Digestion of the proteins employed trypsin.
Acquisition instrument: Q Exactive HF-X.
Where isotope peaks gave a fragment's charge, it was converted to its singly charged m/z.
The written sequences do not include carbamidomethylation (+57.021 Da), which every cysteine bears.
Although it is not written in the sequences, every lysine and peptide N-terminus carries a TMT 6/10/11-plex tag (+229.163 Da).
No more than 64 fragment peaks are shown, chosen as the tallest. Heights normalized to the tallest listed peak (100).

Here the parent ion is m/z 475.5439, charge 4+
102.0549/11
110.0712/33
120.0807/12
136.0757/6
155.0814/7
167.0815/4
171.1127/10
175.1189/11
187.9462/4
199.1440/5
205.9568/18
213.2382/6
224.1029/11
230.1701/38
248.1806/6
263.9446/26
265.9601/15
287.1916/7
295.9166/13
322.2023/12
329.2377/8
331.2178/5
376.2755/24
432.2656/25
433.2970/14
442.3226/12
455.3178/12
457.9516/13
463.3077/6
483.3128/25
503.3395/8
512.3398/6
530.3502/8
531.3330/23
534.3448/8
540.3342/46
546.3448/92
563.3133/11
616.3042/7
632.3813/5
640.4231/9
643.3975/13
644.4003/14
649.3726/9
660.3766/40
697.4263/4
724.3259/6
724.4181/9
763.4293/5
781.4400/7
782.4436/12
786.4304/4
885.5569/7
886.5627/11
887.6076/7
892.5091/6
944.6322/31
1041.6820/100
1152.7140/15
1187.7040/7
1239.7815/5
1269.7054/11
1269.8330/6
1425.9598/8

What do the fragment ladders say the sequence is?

Precursor neutral mass is 1898.146 Da (m/z 475.5439, charge state 4+).

y ions in order from the C-terminus, measured from water plus a proton (19.018):
y1 376.2755: +357.2577 = K(+229.16)
y3 530.3502: +154.0747 = a gap (could be G + P, in either order)
y4 887.6076: +357.2574 = K(+229.16)
y5 944.6322: +57.0246 = G
y6 1041.6820: +97.0498 = P
y8 1239.7815: +198.0995 = a gap (could be P + T, in either order)
The last y ion falls 659.37 short of MH+, which corresponds to a gap of unknown composition

Reading from the N-terminal end, the b series starts at a proton (1.007):
b1 331.2178: +330.2105 = T with the terminal +229.16
b2 432.2656: +101.0478 = T
b3 531.3330: +99.0674 = V
b4 660.3766: +129.0436 = E

Combined: TTVE[gap 198.0995]PGK[gap 154.0747]K. These steps give only the mass of each gap.

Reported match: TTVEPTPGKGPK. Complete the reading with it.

198.0995 Da is PT, whose residues add up to 198.100.
154.0747 Da is GP, whose residues add up to 154.074.
Its calculated mass is 1898.145 Da, and the precursor gives 1898.146.

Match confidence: almost certain
Explained peaks:
mz,ion
376.28,y1
530.35,y3
887.61,y4
944.63,y5
1041.68,y6
1239.78,y8
331.22,b1
432.27,b2
531.33,b3
660.38,b4
455.32,y2-18
512.34,y3-18
503.34,a3
632.38,a4
102.05,immonium E
230.17,intact tag